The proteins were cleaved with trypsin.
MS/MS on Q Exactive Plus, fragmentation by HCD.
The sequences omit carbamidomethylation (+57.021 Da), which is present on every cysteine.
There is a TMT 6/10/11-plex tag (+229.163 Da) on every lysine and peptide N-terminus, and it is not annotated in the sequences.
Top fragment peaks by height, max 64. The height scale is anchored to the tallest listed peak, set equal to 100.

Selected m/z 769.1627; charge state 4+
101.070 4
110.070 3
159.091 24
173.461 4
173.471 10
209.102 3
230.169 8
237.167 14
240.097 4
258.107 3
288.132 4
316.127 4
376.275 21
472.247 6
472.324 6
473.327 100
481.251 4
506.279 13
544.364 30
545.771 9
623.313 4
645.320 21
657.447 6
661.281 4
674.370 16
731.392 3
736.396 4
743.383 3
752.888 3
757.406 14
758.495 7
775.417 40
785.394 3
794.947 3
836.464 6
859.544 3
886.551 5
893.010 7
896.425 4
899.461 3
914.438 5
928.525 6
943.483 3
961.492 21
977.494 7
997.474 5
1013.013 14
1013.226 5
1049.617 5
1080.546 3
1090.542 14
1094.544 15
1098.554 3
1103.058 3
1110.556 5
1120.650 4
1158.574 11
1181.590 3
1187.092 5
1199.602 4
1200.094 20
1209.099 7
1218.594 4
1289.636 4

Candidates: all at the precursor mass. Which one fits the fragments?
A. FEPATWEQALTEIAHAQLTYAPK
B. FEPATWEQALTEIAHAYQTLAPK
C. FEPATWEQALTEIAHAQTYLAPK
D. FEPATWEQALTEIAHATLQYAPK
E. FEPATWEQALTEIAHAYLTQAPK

B
Ion matches (b and y): 18 for A, 24 for B, 20 for C, 18 for D and 20 for E.

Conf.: 99%
Interpreted peaks:
101.070 → immonium Q
110.070 → immonium H
159.091 → immonium W
209.102 → int AH
230.169 → intact tag
237.167 → y2^2
240.097 → int EQ-H2O
258.107 → int EQ
288.132 → int TW
316.127 → int WE
376.275 → y1
473.327 → y2
506.279 → b2
544.364 → y3
657.447 → y4
674.370 → b4
757.406 → b5-H2O
758.495 → y5
775.417 → b5
836.464 → y13^2
886.551 → y6
893.010 → y14^2
928.525 → y15^2
943.483 → b6-H2O
961.492 → b6
977.494 → b15^2
1013.013 → b16^2
1049.617 → y7
1090.542 → b7
1094.544 → b17^2
1120.650 → y8
1158.574 → b18^2
1200.094 → b19-H2O^2
1209.099 → b19^2
1218.594 → b8
1289.636 → b9